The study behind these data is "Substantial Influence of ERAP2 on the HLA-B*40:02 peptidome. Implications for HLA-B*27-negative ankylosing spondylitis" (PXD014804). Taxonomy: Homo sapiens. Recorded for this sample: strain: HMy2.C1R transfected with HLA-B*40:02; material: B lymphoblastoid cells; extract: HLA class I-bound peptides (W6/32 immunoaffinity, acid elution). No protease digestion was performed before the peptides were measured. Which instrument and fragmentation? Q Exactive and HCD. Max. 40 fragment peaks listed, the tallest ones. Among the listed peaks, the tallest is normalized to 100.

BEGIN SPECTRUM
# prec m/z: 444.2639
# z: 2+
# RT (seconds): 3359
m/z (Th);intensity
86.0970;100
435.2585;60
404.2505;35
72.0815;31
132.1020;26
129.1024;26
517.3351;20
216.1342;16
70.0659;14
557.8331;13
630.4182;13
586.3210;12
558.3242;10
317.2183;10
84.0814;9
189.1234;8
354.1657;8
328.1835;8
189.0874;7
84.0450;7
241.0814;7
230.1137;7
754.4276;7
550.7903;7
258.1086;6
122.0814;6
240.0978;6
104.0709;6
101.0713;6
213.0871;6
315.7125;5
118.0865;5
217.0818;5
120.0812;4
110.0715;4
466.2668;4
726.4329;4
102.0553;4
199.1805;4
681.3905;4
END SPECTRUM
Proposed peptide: QELLSKGL
Assignment confidence: probable, 90%
Not ruled out: QEIISKGL, outside chance, 10%
These differ only by I and L, which have the same mass.
PTMs: none | Chemical formula: C39H70N10O13 | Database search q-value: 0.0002 | Stretches of unproven order: Q1-E2
Identified fragments (top candidate): 132.1020 (y(1)), 189.1234 (y(2)), 317.2183 (y(3)), 404.2505 (y(4)), 517.3351 (y(5)), 630.4182 (y(6)), 315.7125 (y(6) 2+), 258.1086 (b(2)), 240.0978 (b(2)-H2O), 241.0814 (b(2)-NH3), 354.1657 (b(3)-NH3), 466.2668 (b(4)-H2O), 681.3905 (b(6)-H2O), 101.0713 (a(1)), 230.1137 (a(2)), 435.2585 (prec-H2O 2+), 216.1342 (internal SK), 84.0450 (E-H2O immonium), 84.0814 (K-NH3 immonium), 86.0970 (L/I immonium), 102.0553 (E immonium)